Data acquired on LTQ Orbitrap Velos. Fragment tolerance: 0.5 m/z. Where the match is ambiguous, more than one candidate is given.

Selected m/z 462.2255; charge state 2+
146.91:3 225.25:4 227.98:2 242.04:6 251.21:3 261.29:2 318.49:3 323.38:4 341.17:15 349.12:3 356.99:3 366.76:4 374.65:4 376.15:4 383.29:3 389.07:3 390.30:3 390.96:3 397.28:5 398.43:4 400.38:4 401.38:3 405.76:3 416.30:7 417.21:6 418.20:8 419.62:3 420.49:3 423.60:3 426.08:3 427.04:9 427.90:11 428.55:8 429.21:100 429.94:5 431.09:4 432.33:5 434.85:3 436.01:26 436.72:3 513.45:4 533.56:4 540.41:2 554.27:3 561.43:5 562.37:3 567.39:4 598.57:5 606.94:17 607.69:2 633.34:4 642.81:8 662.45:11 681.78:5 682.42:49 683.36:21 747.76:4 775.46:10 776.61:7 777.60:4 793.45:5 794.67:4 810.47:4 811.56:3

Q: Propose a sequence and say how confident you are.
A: LQPS[Phospho]RDK
How sure: strong, 95%

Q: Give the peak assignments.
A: 418.20: y3, 682.42: y5, 810.47: y6, 662.45: b5, 400.38: y3-H2O, 567.39: y4-H2O, 793.45: y6-NH3, 225.25: b2-NH3, 683.36: y5 isotope

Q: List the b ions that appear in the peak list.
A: b5.

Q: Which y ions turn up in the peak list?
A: y3, y5 and y6.